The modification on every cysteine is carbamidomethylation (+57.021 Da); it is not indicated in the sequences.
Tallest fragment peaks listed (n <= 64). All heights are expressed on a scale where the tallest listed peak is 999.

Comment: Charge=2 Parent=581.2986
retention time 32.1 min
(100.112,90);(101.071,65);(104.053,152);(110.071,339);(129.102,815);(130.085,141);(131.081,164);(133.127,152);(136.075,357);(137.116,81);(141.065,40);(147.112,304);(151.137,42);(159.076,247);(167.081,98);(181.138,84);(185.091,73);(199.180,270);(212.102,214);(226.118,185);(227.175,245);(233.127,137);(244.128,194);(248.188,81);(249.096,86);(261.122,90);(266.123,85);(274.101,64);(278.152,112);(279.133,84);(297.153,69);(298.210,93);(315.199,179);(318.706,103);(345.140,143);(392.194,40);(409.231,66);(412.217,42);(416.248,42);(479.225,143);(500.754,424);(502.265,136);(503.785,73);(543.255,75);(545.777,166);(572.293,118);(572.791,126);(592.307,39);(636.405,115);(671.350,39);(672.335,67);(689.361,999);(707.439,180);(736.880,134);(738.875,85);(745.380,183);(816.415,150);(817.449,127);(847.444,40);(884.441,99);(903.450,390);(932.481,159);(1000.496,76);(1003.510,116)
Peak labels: [(147.112, "y1"), (278.152, "y2"), (392.194, "y3"), (479.225, "y4"), (592.307, "y5"), (689.361, "y6"), (817.449, "y7"), (409.231, "y7++"), (932.481, "y8"), (1003.510, "y9"), (502.265, "y9++"), (545.777, "y10++"), (159.076, "b2"), (345.140, "b4"), (884.441, "b9"), (129.102, "y1-H2O"), (130.085, "y1-NH3"), (261.122, "y2-NH3"), (671.350, "y6-H2O"), (672.335, "y6-NH3"), (141.065, "b2-H2O"), (212.102, "b3-H2O"), (131.081, "a2"), (572.293, "prec-H2O++"), (572.791, "prec-NH3++"), (274.101, "int SAD"), (412.217, "int ADKP"), (543.255, "int PLSNM"), (104.053, "imm M")]
Proposed peptide: ASADKPLSNMK
Match confidence: confident, 99%
Modified residues: none; Chemical formula: C48H84N14O17S; Monoisotopic mass: 1160.5860 Da; Backbone bonds with an ion: 10 of 10; Protein match: Poly [ADP-ribose] polymerase 1 (PARP1, P09874); Residues: 384-394; Organism: Homo sapiens; Stretches of unproven order: none

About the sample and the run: This one is from Homo sapiens. Conditions of this sample: material: cultured cells; method: SILAC triplex (light, medium, heavy), Q Exactive HCD DDA; mixed cell types: embryonic stem cells, embryonic stem cell-derived MSC, bone marrow-derived MSC; extract: chromatin-bound protein fraction; fraction: 12. Peptides were fragmented with HCD.